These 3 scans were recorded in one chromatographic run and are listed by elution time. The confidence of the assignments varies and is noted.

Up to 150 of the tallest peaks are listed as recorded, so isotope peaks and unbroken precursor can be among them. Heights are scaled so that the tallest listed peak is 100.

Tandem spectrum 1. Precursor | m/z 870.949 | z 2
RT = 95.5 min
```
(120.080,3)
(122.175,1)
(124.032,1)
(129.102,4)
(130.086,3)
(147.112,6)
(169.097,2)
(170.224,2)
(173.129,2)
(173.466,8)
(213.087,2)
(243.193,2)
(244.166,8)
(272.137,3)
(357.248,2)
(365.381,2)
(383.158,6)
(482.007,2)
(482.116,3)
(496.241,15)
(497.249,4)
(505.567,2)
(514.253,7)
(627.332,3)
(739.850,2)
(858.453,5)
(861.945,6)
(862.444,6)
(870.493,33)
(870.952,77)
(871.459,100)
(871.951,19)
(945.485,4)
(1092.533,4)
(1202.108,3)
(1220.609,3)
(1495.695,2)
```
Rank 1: S[Formyl]RPFTVAASFQSTSVK
Confidence in the match: 20%
Close rivals: [Formyl]-SRPFTVAASFQSTSVK, 15%
Ion assignments (top candidate): 120.080 -> imm F, 129.102 -> y1-H2O, 130.086 -> y1-NH3, 147.112 -> y1, 272.137 -> b2, 739.850 -> b14-NH3^2+, 858.453 -> b8, 861.945 -> parent-H2O^2+, 862.444 -> parent-H2O^2+ iso1, 870.952 -> parent^2+, 871.459 -> parent^2+ iso1, 945.485 -> b9, 1092.533 -> b10, 1220.609 -> b11, 1495.695 -> b14

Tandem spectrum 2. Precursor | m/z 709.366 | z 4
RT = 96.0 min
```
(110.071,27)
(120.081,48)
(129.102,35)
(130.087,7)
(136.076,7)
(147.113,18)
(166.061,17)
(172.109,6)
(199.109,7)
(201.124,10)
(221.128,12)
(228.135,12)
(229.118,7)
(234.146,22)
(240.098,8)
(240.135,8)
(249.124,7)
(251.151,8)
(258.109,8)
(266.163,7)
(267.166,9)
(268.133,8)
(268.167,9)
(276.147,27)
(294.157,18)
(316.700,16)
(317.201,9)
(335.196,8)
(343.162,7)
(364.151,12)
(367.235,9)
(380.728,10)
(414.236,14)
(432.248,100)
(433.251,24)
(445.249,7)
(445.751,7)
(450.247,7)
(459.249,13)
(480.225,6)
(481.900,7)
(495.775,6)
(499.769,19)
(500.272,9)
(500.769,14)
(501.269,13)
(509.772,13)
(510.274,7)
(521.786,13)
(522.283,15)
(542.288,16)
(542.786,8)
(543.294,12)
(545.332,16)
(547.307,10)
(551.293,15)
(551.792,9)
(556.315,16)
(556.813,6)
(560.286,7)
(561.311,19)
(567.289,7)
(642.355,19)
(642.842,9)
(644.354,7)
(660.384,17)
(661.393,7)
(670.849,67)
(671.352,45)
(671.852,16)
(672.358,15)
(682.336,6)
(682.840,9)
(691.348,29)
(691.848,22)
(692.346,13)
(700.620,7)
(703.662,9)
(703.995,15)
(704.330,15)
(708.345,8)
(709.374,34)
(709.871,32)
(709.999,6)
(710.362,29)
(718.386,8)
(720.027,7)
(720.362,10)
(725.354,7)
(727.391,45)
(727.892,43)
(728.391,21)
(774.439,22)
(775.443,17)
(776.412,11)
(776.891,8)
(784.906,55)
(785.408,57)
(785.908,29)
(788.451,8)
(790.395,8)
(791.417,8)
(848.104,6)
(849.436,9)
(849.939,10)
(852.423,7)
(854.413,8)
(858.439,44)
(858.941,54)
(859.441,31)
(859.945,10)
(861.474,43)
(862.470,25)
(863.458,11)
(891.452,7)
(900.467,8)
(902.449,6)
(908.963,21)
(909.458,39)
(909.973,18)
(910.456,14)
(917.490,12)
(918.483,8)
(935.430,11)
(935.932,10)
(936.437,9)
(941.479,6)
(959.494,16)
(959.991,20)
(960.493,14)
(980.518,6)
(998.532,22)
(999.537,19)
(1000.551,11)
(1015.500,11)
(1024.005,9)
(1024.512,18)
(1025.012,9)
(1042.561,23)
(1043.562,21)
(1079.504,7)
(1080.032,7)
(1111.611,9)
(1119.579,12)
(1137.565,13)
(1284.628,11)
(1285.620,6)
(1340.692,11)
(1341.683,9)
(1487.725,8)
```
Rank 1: [Formyl]-HKPGIVQETTFDLGGDIHSGTALPTSK
Confidence in the match: 85%
Mods: formylation on the N-terminus | Formula: C124H196N34O42
Ion assignments: 110.071 -> imm H, 120.081 -> imm F, 129.102 -> y1-H2O, 130.087 -> y1-NH3, 147.113 -> y1, 166.061 -> b1, 199.109 -> int(PT), 201.124 -> int(DL-CO), 221.128 -> int(TF-CO), 228.135 -> int(VQ), 229.118 -> int(DL), 234.146 -> y2, 240.098 -> int(QE-H2O), 249.124 -> int(TF), 251.151 -> int(IH), 258.109 -> int(QE), 266.163 -> a2, 268.167 -> int(PGI), 276.147 -> b2-H2O, 294.157 -> b2, 335.196 -> y3, 343.162 -> int(DLGG), 364.151 -> int(TFD), 367.235 -> int(PGIV), 414.236 -> y4-H2O, 432.248 -> y4, 433.251 -> y4 iso1, 450.247 -> b8-H2O^2+, 459.249 -> b8^2+, 499.769 -> y10^2+, 500.272 -> y10^2+ iso1, 509.772 -> b9^2+, 510.274 -> b9^2+ iso1, 545.332 -> y5, 547.307 -> y11-H2O^2+, 551.293 -> b10-H2O^2+, 551.792 -> b10-H2O^2+ iso1, 556.315 -> y11^2+, 556.813 -> y11^2+ iso1, 561.311 -> b5, 660.384 -> b6, 661.393 -> b6 iso1, 670.849 -> y14^2+, 671.352 -> y14^2+ iso1, 671.852 -> y14^2+ iso2, 672.358 -> y14^2+ iso3, 682.336 -> b12-H2O^2+, 682.840 -> b12-NH3^2+, 691.348 -> b12^2+, 691.848 -> b12^2+ iso1, 692.346 -> b12^2+ iso2, 718.386 -> y15-H2O^2+, 727.391 -> y15^2+, 727.892 -> y15^2+ iso1, 728.391 -> y15^2+ iso2, 774.439 -> y8, 775.443 -> y8 iso1, 784.906 -> y16^2+, 785.408 -> y16^2+ iso1, 785.908 -> y16^2+ iso2, 788.451 -> b7, 849.436 -> y17-H2O^2+, 849.939 -> y17-H2O^2+ iso1, 858.439 -> y17^2+, 858.941 -> y17^2+ iso1, 859.441 -> y17^2+ iso2, 859.945 -> y17^2+ iso3, 861.474 -> y9, 862.470 -> y9 iso1, 900.467 -> b8-NH3, 908.963 -> y18^2+, 909.458 -> y18^2+ iso1, 917.490 -> b8, 959.494 -> y19^2+, 959.991 -> y19^2+ iso1, 960.493 -> y19^2+ iso2, 980.518 -> y10-H2O, 998.532 -> y10, 999.537 -> y10 iso1, 1015.500 -> y20-NH3^2+, 1024.005 -> y20^2+, 1024.512 -> y20^2+ iso1, 1025.012 -> y20^2+ iso2, 1111.611 -> y11, 1119.579 -> b10, 1137.565 -> y22^2+, 1340.692 -> y14

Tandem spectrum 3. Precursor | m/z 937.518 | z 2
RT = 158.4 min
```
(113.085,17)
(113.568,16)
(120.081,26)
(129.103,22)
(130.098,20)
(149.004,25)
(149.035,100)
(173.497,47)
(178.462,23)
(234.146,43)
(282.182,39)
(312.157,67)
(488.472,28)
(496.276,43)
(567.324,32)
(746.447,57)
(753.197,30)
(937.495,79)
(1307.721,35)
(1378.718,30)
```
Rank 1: [Formyl]-SVPLAATSM[Oxidation]LITQGLISK
Confidence in the match: 40%
Ion assignments: 129.103 -> y1-H2O, 234.146 -> y2, 282.182 -> int(PLA), 312.157 -> b3, 496.276 -> b5, 567.324 -> b6, 746.447 -> y7, 1307.721 -> y12

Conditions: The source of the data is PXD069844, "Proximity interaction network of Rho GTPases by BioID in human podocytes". The sample was obtained from Homo sapiens. Sample conditions: material: immortalized podocytes, streptavidin pulldown; treatment: BioID bait Cdc42; genotype: wild type. Protein cleavage by trypsin. Acquisition was done on Orbitrap Fusion.